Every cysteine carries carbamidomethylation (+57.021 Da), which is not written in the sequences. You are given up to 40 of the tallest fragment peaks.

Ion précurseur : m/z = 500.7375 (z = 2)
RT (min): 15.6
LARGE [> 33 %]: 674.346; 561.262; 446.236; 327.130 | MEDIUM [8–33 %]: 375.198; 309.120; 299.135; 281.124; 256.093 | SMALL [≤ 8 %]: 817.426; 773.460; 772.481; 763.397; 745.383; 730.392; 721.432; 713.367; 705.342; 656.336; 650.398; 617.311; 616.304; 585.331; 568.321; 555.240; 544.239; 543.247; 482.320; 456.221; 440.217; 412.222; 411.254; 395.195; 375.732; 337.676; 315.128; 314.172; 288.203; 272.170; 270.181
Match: (-17.03)-QGSALDAEAR
How sure: 99%
Mods: cyclisation to pyroglutamate on the N-terminus; Chemical formula: C40H65N13O17; Theoretical neutral mass: 999.4621 Da; Intensity explained: 82%; Backbone bonds with an ion: 5 of 9; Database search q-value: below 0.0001; Protein's organism: Myxococcus xanthus; Precursor neutral mass: 999.460 Da; Order taken from the database: Q1-S3, E8-R10
Fragment annotation:
375.198	y3
446.236	y4
561.262	y5
674.346	y6
337.676	y6++
745.383	y7
256.093	b3
327.130	b4
440.217	b5
555.240	b6
543.247	y5-H2O
544.239	y5-NH3
656.336	y6-H2O
309.120	b4-H2O
299.135	a4
412.222	a5

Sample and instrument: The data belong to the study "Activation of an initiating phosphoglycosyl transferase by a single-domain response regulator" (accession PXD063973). Taxonomy: Myxococcus xanthus DK 1622. The digestion used trypsin. Data were collected with HCD fragmentation on Orbitrap Exploris 480.